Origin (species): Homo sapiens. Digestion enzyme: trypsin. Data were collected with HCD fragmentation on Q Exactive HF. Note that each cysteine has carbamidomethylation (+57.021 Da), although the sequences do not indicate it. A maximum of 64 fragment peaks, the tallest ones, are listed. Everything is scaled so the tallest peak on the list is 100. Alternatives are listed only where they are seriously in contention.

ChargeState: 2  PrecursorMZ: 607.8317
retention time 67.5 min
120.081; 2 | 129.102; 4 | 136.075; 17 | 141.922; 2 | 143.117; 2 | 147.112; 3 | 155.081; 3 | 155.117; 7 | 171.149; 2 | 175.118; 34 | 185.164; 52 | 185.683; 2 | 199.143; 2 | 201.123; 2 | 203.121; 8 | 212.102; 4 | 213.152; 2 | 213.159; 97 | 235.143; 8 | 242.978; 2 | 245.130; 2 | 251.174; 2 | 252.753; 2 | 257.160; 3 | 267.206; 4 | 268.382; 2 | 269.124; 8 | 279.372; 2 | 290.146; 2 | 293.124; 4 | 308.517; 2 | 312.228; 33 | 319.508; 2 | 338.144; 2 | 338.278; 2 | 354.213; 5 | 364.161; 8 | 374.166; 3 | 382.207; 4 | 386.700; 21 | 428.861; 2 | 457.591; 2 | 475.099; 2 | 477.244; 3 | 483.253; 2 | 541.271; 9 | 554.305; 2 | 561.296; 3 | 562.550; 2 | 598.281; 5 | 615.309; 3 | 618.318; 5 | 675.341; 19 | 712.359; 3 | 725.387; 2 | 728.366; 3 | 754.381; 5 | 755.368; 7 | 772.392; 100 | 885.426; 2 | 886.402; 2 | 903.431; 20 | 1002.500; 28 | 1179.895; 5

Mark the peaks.
y1 at 175.118, y2 at 290.146, y5 at 561.296, y6 at 618.318, y7 at 675.341, y8 at 772.392, y8++ at 386.700, y9 at 903.431, y10 at 1002.500, b2 at 213.159, b3 at 312.228, y3-NH3 at 374.166, y8-H2O at 754.381, y8-NH3 at 755.368, y9-H2O at 885.426, y9-NH3 at 886.402, a2 at 185.164, int. PG at 155.081, int. VV-CO at 171.149, int. VV at 199.143, int. PGG at 212.102, int. PGGG at 269.124, int. PGGGI at 382.207, int. PGGGIT at 483.253

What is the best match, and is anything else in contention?
IVVMPGGGITDR (almost certain)

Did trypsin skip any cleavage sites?
The peptide contains none.